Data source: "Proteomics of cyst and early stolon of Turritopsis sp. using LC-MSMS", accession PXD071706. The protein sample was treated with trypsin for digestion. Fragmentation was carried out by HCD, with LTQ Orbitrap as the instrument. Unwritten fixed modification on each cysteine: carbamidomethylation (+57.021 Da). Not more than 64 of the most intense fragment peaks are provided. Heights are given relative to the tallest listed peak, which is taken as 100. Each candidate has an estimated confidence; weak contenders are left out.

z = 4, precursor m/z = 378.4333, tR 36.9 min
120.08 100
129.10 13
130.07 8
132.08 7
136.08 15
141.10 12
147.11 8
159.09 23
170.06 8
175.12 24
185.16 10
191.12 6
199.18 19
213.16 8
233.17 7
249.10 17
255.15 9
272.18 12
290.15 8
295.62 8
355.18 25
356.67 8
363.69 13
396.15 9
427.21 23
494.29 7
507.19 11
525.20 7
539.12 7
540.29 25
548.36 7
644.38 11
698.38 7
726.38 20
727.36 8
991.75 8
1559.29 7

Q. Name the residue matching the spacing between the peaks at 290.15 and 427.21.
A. gap=137.06; residue=histidine (H); residue mass=137.06

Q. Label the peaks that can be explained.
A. [(120.08, "Imm-F"), (159.09, "Imm-W"), (175.12, "y(1)"), (249.10, "b(2)-H2O"), (290.15, "y(2)"), (355.18, "y(5)-NH3^2+"), (363.69, "y(5)^2+"), (396.15, "b(3)"), (427.21, "y(3)"), (507.19, "b(4)-H2O"), (525.20, "b(4)"), (540.29, "y(4)"), (726.38, "y(5)")]

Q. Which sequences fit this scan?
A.
1) EHEEFIWLHDR (secure, 99%)

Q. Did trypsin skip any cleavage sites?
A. Count: 0.

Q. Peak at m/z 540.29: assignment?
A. m/z 540.29 is labelled y(4), which refers to the last 4 residues (LHDR), charge 1+.

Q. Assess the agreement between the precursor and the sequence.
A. Taking 378.4323 as the calculated m/z, the error equals +2.7 ppm.